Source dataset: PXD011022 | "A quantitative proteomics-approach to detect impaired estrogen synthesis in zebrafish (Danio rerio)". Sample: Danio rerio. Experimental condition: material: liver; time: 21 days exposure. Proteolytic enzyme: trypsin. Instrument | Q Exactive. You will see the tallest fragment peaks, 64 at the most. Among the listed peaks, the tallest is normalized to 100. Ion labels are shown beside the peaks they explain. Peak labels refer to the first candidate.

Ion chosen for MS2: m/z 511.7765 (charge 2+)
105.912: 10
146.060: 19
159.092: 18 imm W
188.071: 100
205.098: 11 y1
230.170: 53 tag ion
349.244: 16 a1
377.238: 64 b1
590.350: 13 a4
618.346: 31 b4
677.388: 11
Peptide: (+229.16)-FPGSSLW, confident
Chemical formula: C47[13C]4H72N9[15N]O12
Error: -5.0 ppm
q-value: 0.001
Measured neutral mass: 1021.538 Da
Order not fixed by the main ion series: P2-S4, S5-L6